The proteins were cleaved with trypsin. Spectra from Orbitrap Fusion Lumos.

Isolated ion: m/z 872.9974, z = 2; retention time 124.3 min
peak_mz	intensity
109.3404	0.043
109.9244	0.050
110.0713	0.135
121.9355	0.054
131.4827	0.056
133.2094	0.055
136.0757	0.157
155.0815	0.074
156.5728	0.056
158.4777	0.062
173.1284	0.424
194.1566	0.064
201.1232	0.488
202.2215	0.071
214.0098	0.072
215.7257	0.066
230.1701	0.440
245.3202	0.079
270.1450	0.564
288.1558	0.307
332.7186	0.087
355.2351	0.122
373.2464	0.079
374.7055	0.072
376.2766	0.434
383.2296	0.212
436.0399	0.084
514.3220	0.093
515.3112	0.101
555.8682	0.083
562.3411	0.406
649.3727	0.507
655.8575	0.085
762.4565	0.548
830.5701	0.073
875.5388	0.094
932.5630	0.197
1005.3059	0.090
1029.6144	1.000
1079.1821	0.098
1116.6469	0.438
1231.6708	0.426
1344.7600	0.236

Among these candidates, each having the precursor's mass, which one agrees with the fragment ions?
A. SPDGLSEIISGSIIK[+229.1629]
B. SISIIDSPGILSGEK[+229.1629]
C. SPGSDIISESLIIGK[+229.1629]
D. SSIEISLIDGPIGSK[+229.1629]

Option: B; peptide: SISIIDSPGILSGEK[+229.1629]. The b and y ions that match come to 1 for A, 14 for B, 1 for C and 2 for D.

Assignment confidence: 0.99
Ion assignments: y8+ = 1029.6144, b3-H2O+ = 270.1450, y5+ = 762.4565, y4+ = 649.3727, b2+ = 201.1232, whole tag = 230.1701, y9+ = 1116.6469, y1+ = 376.2766, y10+ = 1231.6708, a2+ = 173.1284, y3+ = 562.3411, b3+ = 288.1558, y11+ = 1344.7600, b4-H2O+ = 383.2296, y7+ = 932.5630, y8++ = 515.3112, y6+ = 875.5388, b5+ = 514.3220, internal PG = 155.0815